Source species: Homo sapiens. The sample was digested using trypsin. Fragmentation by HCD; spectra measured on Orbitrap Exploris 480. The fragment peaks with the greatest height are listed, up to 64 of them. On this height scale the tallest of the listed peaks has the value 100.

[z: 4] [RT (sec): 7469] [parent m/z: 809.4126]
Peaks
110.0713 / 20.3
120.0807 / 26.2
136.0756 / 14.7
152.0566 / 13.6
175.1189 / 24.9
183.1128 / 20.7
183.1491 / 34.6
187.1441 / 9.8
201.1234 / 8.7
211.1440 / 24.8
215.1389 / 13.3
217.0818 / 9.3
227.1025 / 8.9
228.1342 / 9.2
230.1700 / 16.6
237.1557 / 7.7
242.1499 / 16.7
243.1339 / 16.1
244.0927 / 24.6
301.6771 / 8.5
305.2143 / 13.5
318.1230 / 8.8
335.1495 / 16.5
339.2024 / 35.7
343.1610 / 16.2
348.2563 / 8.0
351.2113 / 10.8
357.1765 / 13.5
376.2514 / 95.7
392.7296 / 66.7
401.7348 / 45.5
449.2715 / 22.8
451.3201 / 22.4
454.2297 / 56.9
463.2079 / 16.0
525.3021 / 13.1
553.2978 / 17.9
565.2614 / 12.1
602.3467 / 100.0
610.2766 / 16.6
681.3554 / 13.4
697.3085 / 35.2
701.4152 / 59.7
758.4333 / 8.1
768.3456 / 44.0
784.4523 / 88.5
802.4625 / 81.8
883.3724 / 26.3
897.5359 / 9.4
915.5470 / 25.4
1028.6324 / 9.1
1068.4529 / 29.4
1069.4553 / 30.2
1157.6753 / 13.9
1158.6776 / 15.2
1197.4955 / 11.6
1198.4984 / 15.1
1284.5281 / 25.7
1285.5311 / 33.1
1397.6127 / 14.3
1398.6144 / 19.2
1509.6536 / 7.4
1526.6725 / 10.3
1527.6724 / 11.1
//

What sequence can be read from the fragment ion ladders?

Since the precursor at m/z 809.4126 has charge 4+, its neutral mass is 3233.621 Da.

The y-ion series, read from the C-terminus, with a start of 19.018 (water plus a proton):
y1 175.1189: +156.1011 = R
y2 335.1495: +160.0306 = C(+57.02)
y3 463.2079: +128.0584 = Q
y4 610.2766: +147.0687 = F
y5 697.3085: +87.0319 = S
y6 768.3456: +71.0371 = A
y7 883.3724: +115.0268 = D
y9 1068.4529: +185.0805 = a mass that would fit A + N, or G + Q
y10 1197.4955: +129.0426 = E
y11 1284.5281: +87.0326 = S
y12 1397.6127: +113.0846 = L/I
The last y ion falls 1837.02 short of MH+, which corresponds to a stretch that the mass alone does not identify

b ladder (N-terminus first), start = proton (1.007):
b1 376.2514: +375.2441 = A with the terminal +304.21
b3 602.3467: +226.0953 = a mass that would fit E + P
b4 701.4152: +99.0685 = V
b5 802.4625: +101.0473 = T
b6 915.5470: +113.0845 = L/I
b7 1028.6324: +113.0854 = L/I
b8 1157.6753: +129.0429 = E

Joining the ladders at b 1157.6753 and y 1397.6127: 680.35 = a stretch that the mass alone does not identify

Reading, N- to C-terminus: [TMTpro]-A<226.0953>VTLLE<680.35>LSE<185.0805>DASFQC[Carbamidomethyl]R (unresolved stretches are given as masses). L is written for L/I.

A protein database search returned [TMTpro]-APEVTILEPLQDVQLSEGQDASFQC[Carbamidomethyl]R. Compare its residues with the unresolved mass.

Gap 226.0953 -> PE (226.095)
Gap 680.35 -> PLQDVQ (680.349)
Gap 185.0805 -> GQ (185.080)
Total: 3233.620 Da calculated, 3233.621 Da from the precursor.

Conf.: 99%
Ion assignments:
| m/z | ion |
|---|---|
| 120.0807 | imm. F |
| 175.1189 | y1 |
| 183.1128 | internal-VT-H2O |
| 183.1491 | internal-PL-CO |
| 187.1441 | internal-TI-CO |
| 201.1234 | internal-VT |
| 211.1440 | internal-PL |
| 215.1389 | internal-TI |
| 217.0818 | internal-SE |
| 227.1025 | internal-PE |
| 228.1342 | internal-VQ |
| 242.1499 | internal-LQ |
| 243.1339 | internal-LE |
| 244.0927 | internal-QD |
| 305.2143 | cleaved tag |
| 318.1230 | y2-NH3 |
| 335.1495 | y2 |
| 339.2024 | internal-PLQ |
| 343.1610 | internal-QDV |
| 348.2563 | a1 |
| 357.1765 | internal-LQD |
| 376.2514 | b1 |
| 454.2297 | internal-PLQD |
| 463.2079 | y3 |
| 553.2978 | internal-PLQDV |
| 602.3467 | b3 |
| 610.2766 | y4 |
| 681.3554 | internal-PLQDVQ |
| 697.3085 | y5 |
| 701.4152 | b4 |
| 768.3456 | y6 |
| 784.4523 | b5-H2O |
| 802.4625 | b5 |
| 883.3724 | y7 |
| 897.5359 | b6-H2O |
| 915.5470 | b6 |
| 1028.6324 | b7 |
| 1068.4529 | y9 |
| 1069.4553 | y9 13C |
| 1157.6753 | b8 |
| 1158.6776 | b8 13C |
| 1197.4955 | y10 |
| 1198.4984 | y10 13C |
| 1284.5281 | y11 |
| 1285.5311 | y11 13C |
| 1397.6127 | y12 |
| 1398.6144 | y12 13C |